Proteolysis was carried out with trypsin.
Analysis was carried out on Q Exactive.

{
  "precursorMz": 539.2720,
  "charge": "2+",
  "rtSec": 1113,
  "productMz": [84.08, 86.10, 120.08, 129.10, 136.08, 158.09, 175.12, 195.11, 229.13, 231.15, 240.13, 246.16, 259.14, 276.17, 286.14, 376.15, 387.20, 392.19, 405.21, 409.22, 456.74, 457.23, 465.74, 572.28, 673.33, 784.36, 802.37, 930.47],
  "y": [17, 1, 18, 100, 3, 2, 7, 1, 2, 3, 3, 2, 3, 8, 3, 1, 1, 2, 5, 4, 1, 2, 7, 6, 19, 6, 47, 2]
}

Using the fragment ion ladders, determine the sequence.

The precursor ion at m/z 539.2720 carries charge 2+, so its neutral mass is 1076.529 Da.

Start at 19.018 (water plus a proton) and follow the y series from the C-terminus:
y1 175.12: +156.10 = R
y2 246.16: +71.04 = A
y3 409.22: +163.06 = Y
y4 572.28: +163.06 = Y
y5 673.33: +101.05 = T
y6 802.37: +129.04 = E
y7 930.47: +128.10 = K
MH+ minus the last y ion: 147.07 = F

b series, read from the N-terminus, beginning at a proton (1.007):
b2 276.17: +275.16 = a mass that would fit F + K
b3 405.21: +129.04 = E

Assigned peptide FKETYYAR, theoretical mass 1076.529 Da.

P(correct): 0.99
Explained peaks: 84.08: immonium K-NH3, 120.08: immonium F, 136.08: immonium Y, 158.09: y1-NH3, 175.12: y1, 229.13: y2-NH3, 246.16: y2, 259.14: b2-NH3, 276.17: b2, 387.20: b3-H2O, 392.19: y3-NH3, 405.21: b3, 409.22: y3, 456.74: y7-H2O(2+), 457.23: y7-NH3(2+), 465.74: y7(2+), 572.28: y4, 673.33: y5, 784.36: y6-H2O, 802.37: y6, 930.47: y7